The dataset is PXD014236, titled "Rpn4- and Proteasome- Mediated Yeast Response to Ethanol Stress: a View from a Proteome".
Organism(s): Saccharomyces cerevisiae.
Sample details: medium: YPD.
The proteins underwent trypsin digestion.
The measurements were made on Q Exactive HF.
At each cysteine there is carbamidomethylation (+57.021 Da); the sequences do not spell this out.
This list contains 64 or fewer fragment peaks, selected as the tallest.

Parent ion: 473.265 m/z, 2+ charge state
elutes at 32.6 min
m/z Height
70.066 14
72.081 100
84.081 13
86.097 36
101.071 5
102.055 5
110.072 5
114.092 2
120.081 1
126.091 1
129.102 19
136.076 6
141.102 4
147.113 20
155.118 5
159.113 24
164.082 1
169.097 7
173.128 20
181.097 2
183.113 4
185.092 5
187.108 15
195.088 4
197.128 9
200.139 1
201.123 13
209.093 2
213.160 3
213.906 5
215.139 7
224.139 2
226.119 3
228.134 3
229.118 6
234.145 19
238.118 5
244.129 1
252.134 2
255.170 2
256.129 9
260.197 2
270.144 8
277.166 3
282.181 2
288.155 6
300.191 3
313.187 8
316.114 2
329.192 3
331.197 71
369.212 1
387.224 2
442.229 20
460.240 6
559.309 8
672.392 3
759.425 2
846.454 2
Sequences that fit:
1. VSSLVEPSK	very strong, 99%
Modified residues: none; Elemental formula: C41H72N10O15; Theoretical neutral mass: 944.5179 Da; Matched intensity: 84%; Backbone bonds with an ion: 8 of 8; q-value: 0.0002; Source protein: Fatty acid synthase subunit beta (FAS1, P07149); Position in protein: 68-76; Observed mass: 944.515 Da
Annotation: [(72.081, "imm. V"), (331.197, "y_3"), (86.097, "imm. L/I"), (159.113, "a_2"), (147.113, "y_1"), (442.229, "y_4-H2O"), (173.128, "internal SL-CO"), (234.145, "y_2"), (129.102, "y_1-H2O"), (187.108, "b_2"), (70.066, "imm. P"), (84.081, "imm. K-NH3"), (201.123, "internal SL"), (256.129, "b_3-H2O"), (559.309, "y_5"), (270.144, "internal SSL-H2O"), (313.187, "y_3-H2O"), (169.097, "b_2-H2O"), (460.240, "y_4"), (288.155, "internal SSL"), (229.118, "internal VE"), (185.092, "internal PS"), (102.055, "imm. E"), (183.113, "internal SL-H2O"), (300.191, "internal SLV"), (672.392, "y_6"), (213.160, "internal LV"), (759.425, "y_7"), (846.454, "y_8"), (387.224, "b_4"), (282.181, "internal SLV-H2O"), (369.212, "b_4-H2O")]